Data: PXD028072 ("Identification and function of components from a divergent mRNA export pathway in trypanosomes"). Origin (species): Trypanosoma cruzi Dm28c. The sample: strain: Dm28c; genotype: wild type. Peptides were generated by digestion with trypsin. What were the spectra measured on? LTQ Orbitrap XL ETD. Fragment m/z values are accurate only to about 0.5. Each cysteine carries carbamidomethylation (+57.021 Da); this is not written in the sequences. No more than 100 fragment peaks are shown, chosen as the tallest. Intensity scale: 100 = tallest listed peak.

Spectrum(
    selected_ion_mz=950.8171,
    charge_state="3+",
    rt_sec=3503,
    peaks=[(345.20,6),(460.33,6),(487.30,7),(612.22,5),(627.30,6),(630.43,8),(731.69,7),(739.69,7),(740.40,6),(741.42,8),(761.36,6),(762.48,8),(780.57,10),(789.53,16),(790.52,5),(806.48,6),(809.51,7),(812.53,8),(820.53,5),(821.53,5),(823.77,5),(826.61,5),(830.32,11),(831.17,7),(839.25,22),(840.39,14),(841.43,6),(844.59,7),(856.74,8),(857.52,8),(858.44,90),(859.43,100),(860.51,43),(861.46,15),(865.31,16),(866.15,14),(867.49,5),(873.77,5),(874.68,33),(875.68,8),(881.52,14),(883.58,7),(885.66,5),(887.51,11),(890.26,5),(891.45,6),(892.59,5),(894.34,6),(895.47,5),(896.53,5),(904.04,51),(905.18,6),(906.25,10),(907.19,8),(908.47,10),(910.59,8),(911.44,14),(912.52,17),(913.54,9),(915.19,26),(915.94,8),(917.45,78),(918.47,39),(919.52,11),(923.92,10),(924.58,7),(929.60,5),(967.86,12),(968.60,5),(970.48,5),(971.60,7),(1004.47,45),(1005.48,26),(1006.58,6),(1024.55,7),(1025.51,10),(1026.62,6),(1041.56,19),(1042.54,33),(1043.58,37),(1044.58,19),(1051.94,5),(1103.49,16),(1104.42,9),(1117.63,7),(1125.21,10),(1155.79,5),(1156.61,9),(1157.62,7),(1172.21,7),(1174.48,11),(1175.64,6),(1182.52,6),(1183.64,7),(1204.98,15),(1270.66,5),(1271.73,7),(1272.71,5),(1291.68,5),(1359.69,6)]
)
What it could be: {"HVSLLTTDGSGGNPAAVVAVSPAFDPTNR": 0.90}
Elemental formula: C123H196N36O42 | Calculated mass: 2849.4308 Da | Precursor error: -0.5 ppm | Matched intensity: 34% | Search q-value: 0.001 | Precursor neutral mass: 2849.429 Da
Explained peaks: 487.30 [y(4)] | 780.57 [b(17)-H2O^2] | 789.53 [b(17)^2] | 806.48 [y(16)^2] | 820.53 [y(7)] | 839.25 [b(18)^2] | 867.49 [b(8)] | 874.68 [b(19)^2] | 911.44 [y(19)-H2O^2] | 915.19 [b(20)-H2O^2] | 917.45 [y(8)] | 918.47 [y(8)+i] | 923.92 [b(20)^2] | 967.86 [b(21)^2] | 1004.47 [y(9)] | 1005.48 [y(9)+i] | 1042.54 [b(23)-H2O^2] | 1103.49 [y(10)] | 1104.42 [y(10)+i] | 1125.21 [b(24)^2] | 1156.61 [y(11)-H2O] | 1174.48 [y(11)] | 1175.64 [y(11)+i]